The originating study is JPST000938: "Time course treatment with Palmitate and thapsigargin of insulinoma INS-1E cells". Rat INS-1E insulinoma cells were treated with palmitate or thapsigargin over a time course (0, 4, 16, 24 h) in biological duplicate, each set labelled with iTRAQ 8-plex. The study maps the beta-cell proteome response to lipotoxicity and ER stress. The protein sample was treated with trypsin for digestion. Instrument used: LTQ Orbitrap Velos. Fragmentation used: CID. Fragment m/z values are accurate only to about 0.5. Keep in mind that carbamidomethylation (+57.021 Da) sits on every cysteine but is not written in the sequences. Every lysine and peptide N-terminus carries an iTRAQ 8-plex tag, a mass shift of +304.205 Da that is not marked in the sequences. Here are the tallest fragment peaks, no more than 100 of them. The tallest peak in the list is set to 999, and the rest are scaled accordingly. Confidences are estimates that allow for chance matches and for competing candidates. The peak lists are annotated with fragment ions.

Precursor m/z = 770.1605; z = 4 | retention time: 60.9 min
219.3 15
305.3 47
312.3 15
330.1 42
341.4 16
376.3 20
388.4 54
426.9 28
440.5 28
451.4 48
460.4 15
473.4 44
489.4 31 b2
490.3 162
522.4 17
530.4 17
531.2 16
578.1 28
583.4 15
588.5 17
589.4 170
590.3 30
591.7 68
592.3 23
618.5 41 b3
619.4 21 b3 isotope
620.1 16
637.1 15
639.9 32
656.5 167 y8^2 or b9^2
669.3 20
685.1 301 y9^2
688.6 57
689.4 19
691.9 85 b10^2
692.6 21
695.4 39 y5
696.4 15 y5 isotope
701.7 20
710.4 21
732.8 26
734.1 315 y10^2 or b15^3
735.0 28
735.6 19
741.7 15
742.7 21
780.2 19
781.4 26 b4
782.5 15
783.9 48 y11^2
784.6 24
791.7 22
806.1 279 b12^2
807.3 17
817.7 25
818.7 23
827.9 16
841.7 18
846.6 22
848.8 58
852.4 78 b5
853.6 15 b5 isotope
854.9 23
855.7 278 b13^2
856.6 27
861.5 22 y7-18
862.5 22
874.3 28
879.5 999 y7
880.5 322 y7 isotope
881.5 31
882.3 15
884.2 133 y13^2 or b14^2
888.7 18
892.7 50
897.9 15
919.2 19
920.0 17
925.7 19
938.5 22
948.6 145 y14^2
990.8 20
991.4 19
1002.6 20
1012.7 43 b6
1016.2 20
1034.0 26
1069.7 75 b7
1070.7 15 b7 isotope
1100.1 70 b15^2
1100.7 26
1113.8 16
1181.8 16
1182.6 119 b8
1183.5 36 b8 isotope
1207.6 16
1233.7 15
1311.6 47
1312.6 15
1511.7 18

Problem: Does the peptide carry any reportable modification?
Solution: Negative.

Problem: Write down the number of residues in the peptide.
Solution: It has 22 residues.

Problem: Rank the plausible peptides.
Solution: ALEYACGIEAEVVGKPSPEFFR [0.99]

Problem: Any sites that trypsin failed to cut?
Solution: None present.